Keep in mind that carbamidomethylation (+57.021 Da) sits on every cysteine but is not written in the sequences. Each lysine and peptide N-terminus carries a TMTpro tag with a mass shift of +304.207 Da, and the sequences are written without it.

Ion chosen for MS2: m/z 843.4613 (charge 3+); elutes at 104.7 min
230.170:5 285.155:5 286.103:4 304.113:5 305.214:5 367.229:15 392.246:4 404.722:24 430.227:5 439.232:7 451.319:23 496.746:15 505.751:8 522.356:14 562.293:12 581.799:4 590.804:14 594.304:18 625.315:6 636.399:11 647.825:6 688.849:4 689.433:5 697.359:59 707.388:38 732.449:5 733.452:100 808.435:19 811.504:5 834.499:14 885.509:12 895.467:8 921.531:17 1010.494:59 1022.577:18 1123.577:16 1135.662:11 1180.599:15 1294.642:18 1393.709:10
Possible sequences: {"SSDITSDLGNVLTSTPNAK": "99%"}
Molecular formula: C95[13C]14H184N24[15N]4O39; Theoretical neutral mass: 2527.3627 Da; Matched intensity: 70%; Backbone bonds with an ion: 17 of 18; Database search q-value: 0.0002; Order not shown by the fragments: S2-D3
Marked peaks:
451.319 → y1
522.356 → y2
636.399 → y3
733.452 → y4
367.229 → y4(2+)
834.499 → y5
921.531 → y6
1022.577 → y7
1135.662 → y8
392.246 → b1
594.304 → b3
707.388 → b4
808.435 → b5
895.467 → b6
1010.494 → b7
1123.577 → b8
1180.599 → b9
1294.642 → b10
1393.709 → b11
285.155 → internal LGN
286.103 → internal TSD-H2O
304.113 → internal TSD
305.214 → tag ion

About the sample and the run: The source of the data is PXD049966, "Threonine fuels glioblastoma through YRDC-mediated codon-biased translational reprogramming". The sample was taken from Homo sapiens. Experimental condition: strain: GSC456; material: glioblastoma stem cells; health: glioblastoma; fraction: 04. Enzymatic digestion was performed using trypsin. The measurements used Orbitrap Fusion Lumos as the mass spectrometer and HCD for fragmentation.